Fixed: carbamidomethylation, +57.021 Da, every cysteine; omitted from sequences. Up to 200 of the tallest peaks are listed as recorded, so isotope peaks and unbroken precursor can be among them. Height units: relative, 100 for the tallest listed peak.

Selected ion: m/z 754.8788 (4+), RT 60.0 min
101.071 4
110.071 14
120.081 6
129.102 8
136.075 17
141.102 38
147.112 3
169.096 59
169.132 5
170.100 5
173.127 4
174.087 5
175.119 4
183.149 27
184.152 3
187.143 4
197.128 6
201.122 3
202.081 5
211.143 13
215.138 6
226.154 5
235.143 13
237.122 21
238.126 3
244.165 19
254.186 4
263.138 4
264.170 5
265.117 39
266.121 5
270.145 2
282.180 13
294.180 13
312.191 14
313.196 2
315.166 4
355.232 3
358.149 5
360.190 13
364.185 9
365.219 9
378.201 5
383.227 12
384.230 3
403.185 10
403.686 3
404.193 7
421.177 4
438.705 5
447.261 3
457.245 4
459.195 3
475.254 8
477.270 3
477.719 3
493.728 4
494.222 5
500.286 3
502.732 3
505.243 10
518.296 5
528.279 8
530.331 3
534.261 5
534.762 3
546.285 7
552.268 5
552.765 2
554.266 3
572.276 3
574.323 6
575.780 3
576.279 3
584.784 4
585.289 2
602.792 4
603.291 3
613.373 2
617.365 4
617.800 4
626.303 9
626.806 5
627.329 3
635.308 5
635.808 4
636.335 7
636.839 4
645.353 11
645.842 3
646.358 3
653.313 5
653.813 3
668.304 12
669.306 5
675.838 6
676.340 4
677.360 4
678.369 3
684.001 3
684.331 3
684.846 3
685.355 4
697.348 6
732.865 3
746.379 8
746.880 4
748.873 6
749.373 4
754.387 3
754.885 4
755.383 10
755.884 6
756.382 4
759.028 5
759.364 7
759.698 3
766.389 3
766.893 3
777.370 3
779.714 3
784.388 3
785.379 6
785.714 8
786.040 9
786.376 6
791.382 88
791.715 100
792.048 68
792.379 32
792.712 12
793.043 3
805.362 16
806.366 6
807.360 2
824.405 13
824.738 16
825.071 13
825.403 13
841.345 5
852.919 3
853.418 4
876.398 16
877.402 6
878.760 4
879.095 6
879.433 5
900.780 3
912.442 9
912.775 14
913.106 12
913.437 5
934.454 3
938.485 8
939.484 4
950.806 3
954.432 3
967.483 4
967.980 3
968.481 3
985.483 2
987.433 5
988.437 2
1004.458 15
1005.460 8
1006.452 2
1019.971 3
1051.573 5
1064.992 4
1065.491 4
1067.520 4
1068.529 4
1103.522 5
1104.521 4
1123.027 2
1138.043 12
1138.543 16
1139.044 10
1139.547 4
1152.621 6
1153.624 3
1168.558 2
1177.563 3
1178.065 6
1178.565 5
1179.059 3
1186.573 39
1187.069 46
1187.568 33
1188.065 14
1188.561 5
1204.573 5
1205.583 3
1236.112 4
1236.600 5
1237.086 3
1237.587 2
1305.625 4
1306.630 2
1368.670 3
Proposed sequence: APITYVPPEDRMDLLTTVQAHYTCPK 0.99
Chemical formula: C134H210N34O41S2
Protein's organism: Homo sapiens
Measured neutral mass: 3015.486 Da
Matched peaks: 791.715 = y20 3+ isotope | 791.382 = y20 3+ | 792.048 = y20 3+ 2nd isotope | 169.096 = b2 | 1187.069 = y20 2+ isotope | 1186.573 = y20 2+ | 265.117 = internal TY | 141.102 = a2 | 1187.568 = y20 2+ 2nd isotope | 792.379 = y20 3+ 3rd isotope | 183.149 = internal PI-CO | 237.122 = internal TY-CO | 244.165 = y2 | 136.075 = imm(Y) | 1138.543 = y19 2+ isotope | 824.738 = y21 3+ isotope | 805.362 = y6 | 876.398 = y7 | 1004.458 = y8 | 1188.065 = y20 2+ 3rd isotope | 312.191 = internal PIT | 912.775 = y23 3+ isotope | 110.071 = imm(H) | 235.143 = internal YV-CO | 294.180 = internal VPP | 825.071 = y21 3+ 2nd isotope | 211.143 = internal PI | 282.180 = b3 | 360.190 = internal YVP | 824.405 = y21 3+ | 825.403 = y21 3+ 3rd isotope | 383.227 = b4 | 1138.043 = y19 2+ | 913.106 = y23 3+ 2nd isotope | 668.304 = y5 | 645.353 = b6 | 505.243 = y4 | 1139.044 = y19 2+ 2nd isotope | 403.185 = y6 2+ | 365.219 = b4-H2O | 364.185 = internal TYV | 912.442 = y23 3+ | 475.254 = internal PITY | 528.279 = b5-H2O | 129.102 = y1-H2O | 1005.460 = y8 isotope | 546.285 = b5 | 759.364 = y19 3+ isotope | 197.128 = internal VP | 879.095 = y22 3+ isotope | 806.366 = y6 isotope | 877.402 = y7 isotope | 215.138 = internal IT | 574.323 = internal PITYV | 1178.065 = y20-NH3 2+ | 1178.565 = y20-NH3 2+ isotope | 1204.573 = y10 | 879.433 = y22 3+ 2nd isotope | 264.170 = b3-H2O | 759.028 = y19 3+ | 913.437 = y23 3+ 3rd isotope | 1103.522 = y9 | 518.296 = a5 | 226.154 = y2-H2O | 669.306 = y5 isotope | 438.705 = y7 2+ | 552.268 = y9 2+ | 266.121 = internal TY isotope | 169.132 = internal VP-CO | 987.433 = y8-NH3 | 653.313 = y11 2+ | 378.201 = internal ITY | 494.222 = y8-NH3 2+ | 170.100 = b2 isotope | 1139.547 = y19 2+ 3rd isotope | 1305.625 = y11 | 101.071 = imm(Q) | 263.138 = internal YV | 967.483 = y16 2+ | 1104.521 = y9 isotope | 254.186 = a3 | 602.792 = y10 2+ | 457.245 = internal YVPP | 187.143 = internal IT-CO | 878.760 = y22 3+ | 1236.112 = y21 2+ | 617.365 = a6 | 493.728 = y8-H2O 2+ | 173.127 = internal TV-CO | 355.232 = a4 | 403.686 = y6 2+ isotope | 653.813 = y11 2+ isotope | 1177.563 = y20-H2O 2+ | 238.126 = internal TY-CO isotope | 502.732 = y8 2+ | 184.152 = internal PI-CO isotope | 201.122 = internal TV | 1205.583 = y10 isotope | 967.980 = y16 2+ isotope | 766.893 = y13 2+ isotope | 766.389 = y13 2+ | 1179.059 = y20-NH3 2+ 2nd isotope | 147.112 = y1 | 759.698 = y19 3+ 2nd isotope | 646.358 = b6 isotope | 968.481 = y16 2+ 2nd isotope | 384.230 = b4 isotope | 477.270 = internal ITYV | 603.291 = y10 2+ isotope | 1306.630 = y11 isotope | 552.765 = y9 2+ isotope | 313.196 = internal PIT isotope | 988.437 = y8-NH3 isotope

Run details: The sample derives from Homo sapiens. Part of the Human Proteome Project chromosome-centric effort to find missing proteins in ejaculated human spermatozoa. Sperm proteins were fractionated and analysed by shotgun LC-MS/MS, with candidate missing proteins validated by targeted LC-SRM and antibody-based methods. Conditions of this sample: material: ejaculated spermatozoa. For digestion, trypsin was used. Fragmentation method: HCD.